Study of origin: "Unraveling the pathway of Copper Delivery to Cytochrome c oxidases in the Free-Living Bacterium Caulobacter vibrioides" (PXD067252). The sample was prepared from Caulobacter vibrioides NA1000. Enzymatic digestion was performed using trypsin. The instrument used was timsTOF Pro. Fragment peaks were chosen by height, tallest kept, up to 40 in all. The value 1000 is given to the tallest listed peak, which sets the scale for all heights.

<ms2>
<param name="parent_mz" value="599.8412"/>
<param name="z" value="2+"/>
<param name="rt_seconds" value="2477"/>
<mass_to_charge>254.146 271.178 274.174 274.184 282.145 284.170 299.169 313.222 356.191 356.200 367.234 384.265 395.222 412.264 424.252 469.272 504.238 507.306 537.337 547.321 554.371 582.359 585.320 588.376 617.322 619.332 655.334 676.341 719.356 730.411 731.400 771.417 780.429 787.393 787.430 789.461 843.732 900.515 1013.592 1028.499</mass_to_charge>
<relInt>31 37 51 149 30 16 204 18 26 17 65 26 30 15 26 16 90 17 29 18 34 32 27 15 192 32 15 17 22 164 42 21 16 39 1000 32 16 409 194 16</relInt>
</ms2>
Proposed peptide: GQLIGLLDDVR 99%
Monoisotopic mass: 1197.6717 Da | Bonds covered: 7 of 10 | Measured neutral mass: 1197.668 Da | Order not fixed by the main ion series: G1-Q2, V10-R11
Peak annotations: 787.430 -> y7, 900.515 -> y8, 299.169 -> b3, 1013.592 -> y9, 617.322 -> y5, 730.411 -> y6, 274.184 -> y2, 504.238 -> y4, 271.178 -> a3, 582.359 -> b6, 282.145 -> b3-17, 395.222 -> b4-17, 507.306 -> y9^2, 469.272 -> b5